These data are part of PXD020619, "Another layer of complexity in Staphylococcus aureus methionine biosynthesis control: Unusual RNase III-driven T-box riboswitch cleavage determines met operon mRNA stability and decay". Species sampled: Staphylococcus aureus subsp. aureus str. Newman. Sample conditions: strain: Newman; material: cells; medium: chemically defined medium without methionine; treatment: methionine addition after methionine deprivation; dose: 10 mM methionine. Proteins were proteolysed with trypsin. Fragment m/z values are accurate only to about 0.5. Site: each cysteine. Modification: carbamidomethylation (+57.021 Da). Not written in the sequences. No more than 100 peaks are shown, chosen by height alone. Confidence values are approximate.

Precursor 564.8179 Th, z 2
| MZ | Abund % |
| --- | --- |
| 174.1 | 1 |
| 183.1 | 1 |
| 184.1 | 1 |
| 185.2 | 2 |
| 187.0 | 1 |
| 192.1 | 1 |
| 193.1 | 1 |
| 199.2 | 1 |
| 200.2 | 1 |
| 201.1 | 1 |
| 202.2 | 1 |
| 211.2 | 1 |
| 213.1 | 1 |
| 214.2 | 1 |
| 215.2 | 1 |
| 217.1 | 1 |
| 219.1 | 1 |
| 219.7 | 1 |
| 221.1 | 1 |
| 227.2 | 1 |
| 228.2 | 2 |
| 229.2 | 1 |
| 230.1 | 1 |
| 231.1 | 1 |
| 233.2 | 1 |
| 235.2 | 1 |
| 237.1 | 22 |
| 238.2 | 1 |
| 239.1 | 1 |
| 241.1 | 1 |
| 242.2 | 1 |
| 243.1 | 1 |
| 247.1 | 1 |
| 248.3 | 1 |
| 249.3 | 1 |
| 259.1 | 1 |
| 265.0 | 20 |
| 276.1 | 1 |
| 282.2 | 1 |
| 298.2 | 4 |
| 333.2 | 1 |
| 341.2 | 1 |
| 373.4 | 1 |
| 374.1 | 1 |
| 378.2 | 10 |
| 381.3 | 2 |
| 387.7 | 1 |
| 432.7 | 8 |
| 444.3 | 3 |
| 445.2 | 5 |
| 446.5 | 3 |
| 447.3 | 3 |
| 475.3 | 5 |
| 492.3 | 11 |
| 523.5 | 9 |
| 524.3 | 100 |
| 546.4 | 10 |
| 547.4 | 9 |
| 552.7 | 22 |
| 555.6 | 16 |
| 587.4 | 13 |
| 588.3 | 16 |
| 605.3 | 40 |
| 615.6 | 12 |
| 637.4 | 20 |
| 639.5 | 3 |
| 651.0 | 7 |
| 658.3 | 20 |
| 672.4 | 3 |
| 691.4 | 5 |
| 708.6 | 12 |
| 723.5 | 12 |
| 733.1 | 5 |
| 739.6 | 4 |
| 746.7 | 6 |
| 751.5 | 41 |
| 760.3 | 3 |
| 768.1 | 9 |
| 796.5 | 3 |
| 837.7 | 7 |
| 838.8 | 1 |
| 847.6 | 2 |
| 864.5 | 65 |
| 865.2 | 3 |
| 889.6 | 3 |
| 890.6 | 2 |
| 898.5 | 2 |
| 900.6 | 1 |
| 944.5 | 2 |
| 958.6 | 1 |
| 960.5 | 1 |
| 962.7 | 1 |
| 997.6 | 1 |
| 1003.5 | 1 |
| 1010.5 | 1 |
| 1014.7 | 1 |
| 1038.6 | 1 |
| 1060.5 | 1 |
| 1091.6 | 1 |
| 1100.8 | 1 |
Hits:
1. TYLNIPELR(+10) (confidence 99%)
Modifications: a heavy SILAC label on R9 | Molecular formula: C45[13C]6H83N9[15N]4O15 | Precursor mass error: -0.2 ppm | Matched intensity: 63% | Bonds covered: 6 of 8 | Protein match: Transcription factor FapR (fapR, P67619) | Location: 43-51 | Protein's organism: Staphylococcus aureus | Neutral mass: 1127.621 Da
Annotation: y1 = 185.2, a2 = 237.1, b2 = 265.0, y2 = 298.2, b3 = 378.2, y7 2+ = 432.7, b4-NH3 = 475.3, b4 = 492.3, y4 = 524.3, precursor-H2O 2+ = 555.6, b5-H2O = 587.4, b5-NH3 = 588.3, b5 = 605.3, y5 = 637.4, y6 = 751.5, y7-NH3 = 847.6, y7 = 864.5